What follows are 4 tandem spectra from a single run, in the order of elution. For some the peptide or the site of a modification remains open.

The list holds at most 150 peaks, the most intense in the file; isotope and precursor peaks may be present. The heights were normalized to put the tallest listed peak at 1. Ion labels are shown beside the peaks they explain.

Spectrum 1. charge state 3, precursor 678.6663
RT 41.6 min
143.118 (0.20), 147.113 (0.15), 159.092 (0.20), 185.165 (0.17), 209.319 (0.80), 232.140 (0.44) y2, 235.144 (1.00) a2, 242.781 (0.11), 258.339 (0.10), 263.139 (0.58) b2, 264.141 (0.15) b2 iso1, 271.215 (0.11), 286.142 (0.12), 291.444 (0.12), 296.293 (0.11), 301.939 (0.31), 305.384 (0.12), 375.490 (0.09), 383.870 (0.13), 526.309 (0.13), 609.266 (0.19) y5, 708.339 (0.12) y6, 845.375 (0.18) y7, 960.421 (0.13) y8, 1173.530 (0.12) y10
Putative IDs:
* VYVIDTGINVDHVDFN[Deamidated]GR	0.90
PTMs: deamidation on N16
Explained intensity: 49%
Bond coverage: 7 of 17
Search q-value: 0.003
Organism: Rhizopus oryzae

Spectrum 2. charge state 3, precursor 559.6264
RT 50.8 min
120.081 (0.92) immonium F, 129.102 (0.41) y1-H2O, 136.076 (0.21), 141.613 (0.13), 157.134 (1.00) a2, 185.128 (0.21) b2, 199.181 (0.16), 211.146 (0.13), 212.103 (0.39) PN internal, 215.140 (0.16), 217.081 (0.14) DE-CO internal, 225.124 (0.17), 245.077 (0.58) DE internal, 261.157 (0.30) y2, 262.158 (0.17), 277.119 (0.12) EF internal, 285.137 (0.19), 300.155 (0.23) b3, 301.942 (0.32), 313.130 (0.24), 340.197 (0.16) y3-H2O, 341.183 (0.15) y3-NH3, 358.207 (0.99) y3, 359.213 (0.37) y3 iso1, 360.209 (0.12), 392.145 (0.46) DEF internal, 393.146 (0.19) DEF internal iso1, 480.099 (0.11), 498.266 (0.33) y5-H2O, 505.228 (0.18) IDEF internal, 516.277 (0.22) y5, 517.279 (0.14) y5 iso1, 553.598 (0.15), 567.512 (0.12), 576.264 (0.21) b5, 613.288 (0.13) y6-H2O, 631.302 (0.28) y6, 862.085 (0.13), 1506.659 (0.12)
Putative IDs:
* AIDEFLIELDGTPNK with an M+2 precursor	0.99
PTMs: none
Explained intensity: 75%
Bond coverage: 7 of 14
Organism: Rhizopus oryzae

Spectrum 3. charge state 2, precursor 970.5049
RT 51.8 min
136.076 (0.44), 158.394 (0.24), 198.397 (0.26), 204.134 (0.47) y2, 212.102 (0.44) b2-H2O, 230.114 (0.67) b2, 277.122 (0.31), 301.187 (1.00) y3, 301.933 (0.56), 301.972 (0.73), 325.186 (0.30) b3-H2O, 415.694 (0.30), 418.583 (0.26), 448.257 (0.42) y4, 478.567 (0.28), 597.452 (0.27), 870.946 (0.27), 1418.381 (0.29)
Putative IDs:
* QTLINAGGIFEM[Oxidation]TVFPGK with an M+1 precursor	0.60

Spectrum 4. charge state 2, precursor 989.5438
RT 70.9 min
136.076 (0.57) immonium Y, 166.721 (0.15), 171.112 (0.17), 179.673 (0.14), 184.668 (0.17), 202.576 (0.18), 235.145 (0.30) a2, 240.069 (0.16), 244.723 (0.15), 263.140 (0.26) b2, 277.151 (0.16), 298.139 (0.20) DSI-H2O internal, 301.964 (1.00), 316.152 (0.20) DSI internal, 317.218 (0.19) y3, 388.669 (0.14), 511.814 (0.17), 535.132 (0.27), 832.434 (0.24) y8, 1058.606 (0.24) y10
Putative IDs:
* YVDSILDLLIDGETIGIK with an M+1 precursor	0.60

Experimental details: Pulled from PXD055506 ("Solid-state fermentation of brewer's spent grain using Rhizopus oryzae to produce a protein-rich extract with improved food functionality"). Species in the dataset: Hordeum vulgare and Rhizopus arrhizus. Brewer's spent grain, a brewing side stream, was fermented in solid state with the edible fungus Rhizopus oryzae to make a protein-rich extract for food use. Proteomics characterised the protein composition of raw and fermented spent grain and of protein extracts made from fermented and non-fermented grain, including different fermentation times. Proteolysis: trypsin. Mass spectrometer: Q Exactive HF. Fragmentation method: HCD.